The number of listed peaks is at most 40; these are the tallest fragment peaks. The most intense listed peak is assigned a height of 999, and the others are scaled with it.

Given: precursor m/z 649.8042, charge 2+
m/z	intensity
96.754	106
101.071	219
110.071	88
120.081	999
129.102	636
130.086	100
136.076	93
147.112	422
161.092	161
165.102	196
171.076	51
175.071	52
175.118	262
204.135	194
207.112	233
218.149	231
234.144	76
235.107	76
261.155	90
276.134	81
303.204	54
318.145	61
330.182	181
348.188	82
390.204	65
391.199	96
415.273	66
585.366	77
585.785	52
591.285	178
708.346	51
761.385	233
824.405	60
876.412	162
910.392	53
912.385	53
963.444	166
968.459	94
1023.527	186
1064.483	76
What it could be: {"FSTSDGLSNSQR": 0.99}
Modified residues: none
Elemental formula: C52H83N17O22
Calculated mass: 1297.5899 Da
Matched intensity: 43%
Backbone bonds with an ion: 7 of 11
From protein: Host cell factor Kelch-repeats domain-containing protein (TRIADDRAFT_2707, B3RXZ9)
Position in protein: 401-412
Peak annotations:
y1: 175.118
y3: 390.204
y5: 591.285
y7: 761.385
y8: 876.412
y9: 963.444
y10: 1064.483
b2: 235.107
b3-H2O: 318.145
a2: 207.112
imm(Q): 101.071
imm(F): 120.081

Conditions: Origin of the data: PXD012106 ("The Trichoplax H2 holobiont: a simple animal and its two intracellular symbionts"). Sampled organism(s): Trichoplax sp. H2. Digestion of the proteins employed trypsin. Measured on Q Exactive (HCD).